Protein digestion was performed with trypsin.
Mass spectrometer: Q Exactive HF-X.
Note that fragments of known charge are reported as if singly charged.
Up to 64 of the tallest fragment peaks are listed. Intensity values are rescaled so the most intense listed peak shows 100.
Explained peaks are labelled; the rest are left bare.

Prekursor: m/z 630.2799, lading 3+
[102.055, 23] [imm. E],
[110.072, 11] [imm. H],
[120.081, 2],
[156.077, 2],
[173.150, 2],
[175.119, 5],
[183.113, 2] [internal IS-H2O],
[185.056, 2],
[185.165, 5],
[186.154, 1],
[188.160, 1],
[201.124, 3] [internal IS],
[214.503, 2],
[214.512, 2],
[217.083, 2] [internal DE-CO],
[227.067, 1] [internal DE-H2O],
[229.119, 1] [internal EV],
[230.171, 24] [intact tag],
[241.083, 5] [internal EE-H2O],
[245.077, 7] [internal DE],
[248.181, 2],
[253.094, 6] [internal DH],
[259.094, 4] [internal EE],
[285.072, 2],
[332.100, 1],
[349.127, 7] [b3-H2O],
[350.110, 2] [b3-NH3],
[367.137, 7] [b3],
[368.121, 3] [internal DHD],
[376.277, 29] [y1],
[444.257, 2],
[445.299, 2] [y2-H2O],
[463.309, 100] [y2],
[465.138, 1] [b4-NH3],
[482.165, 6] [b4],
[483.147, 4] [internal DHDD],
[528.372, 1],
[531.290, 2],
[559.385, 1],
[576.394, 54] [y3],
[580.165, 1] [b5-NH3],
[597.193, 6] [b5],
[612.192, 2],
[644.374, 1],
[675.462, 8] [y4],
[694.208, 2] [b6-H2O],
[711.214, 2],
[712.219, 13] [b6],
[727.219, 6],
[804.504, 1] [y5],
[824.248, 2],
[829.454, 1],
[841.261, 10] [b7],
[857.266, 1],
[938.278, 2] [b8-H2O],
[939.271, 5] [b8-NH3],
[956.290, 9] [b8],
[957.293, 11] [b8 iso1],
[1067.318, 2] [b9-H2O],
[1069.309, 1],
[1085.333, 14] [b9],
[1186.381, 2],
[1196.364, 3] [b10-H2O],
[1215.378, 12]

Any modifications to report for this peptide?
Yes, it is modified: a TMT 6/10/11-plex tag on K14.

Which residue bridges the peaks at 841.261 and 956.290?
Taking the difference yields 115.029, in agreement with aspartate (D), residue mass 115.027.

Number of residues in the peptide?
The peptide is 14 residues long.

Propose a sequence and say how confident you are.
NDHDDDEDEEVISK(tmt)
Match probability: 99%

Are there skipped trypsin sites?
No missed sites.